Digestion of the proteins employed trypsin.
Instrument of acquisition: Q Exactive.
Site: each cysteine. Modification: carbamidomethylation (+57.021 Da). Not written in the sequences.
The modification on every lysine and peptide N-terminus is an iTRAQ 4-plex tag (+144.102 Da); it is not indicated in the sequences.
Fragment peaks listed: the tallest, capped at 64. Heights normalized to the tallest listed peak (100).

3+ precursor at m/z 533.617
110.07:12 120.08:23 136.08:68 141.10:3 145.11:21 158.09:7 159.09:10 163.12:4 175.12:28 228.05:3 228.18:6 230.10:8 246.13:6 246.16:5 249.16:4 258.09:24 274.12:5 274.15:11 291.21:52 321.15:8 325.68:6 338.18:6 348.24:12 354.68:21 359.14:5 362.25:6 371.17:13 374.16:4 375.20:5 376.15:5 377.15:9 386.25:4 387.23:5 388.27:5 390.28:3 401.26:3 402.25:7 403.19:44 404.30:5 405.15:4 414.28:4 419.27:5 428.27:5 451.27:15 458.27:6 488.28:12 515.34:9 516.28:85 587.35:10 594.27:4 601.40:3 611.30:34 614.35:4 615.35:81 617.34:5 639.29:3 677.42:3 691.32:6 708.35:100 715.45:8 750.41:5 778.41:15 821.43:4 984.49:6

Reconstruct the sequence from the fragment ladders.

The uncharged mass of the precursor at m/z 533.617 (3+) is 1597.829 Da.

y ladder, starting at 19.018 for water plus a proton, read from the C-terminus:
y1 175.12: +156.10 = R
y2 338.18: +163.06 = Y
y3 451.27: +113.09 = L/I
y4 611.30: +160.03 = C(+57.02)
y5 708.35: +97.05 = P
y6 821.43: +113.08 = L/I
y7 984.49: +163.06 = Y
Gap from the last y ion to MH+: 614.35 = an open gap

b-ion series, N-terminus onward, starting at 1.007 (a proton):
b1 274.15: +273.14 = E with the terminal +144.10
b2 403.19: +129.04 = E
b3 516.28: +113.09 = L/I
b4 615.35: +99.07 = V
b5 778.41: +163.06 = Y

Assigned peptide EEIVYLPCIYR, theoretical mass 1597.830 Da. The ladders do not distinguish L from I.

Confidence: near certain
Peaks accounted for: y5 = 708.35, b3 = 516.28, b4 = 615.35, imm Y = 136.08, b2 = 403.19, y4 = 611.30, y1 = 175.12, internal PC = 258.09, tag ion = 145.11, y5^2+ = 354.68, b5 = 778.41, y3 = 451.27, internal LPC = 371.17, a3 = 488.28, b1 = 274.15, a4 = 587.35, internal PC-CO = 230.10, y2-NH3 = 321.15, y1-NH3 = 158.09, y5-NH3 = 691.32, y2 = 338.18, internal CI-CO = 246.13, y7 = 984.49, a1 = 246.16, a5 = 750.41, internal CI = 274.12, a2 = 375.20, y6 = 821.43, y4-NH3 = 594.27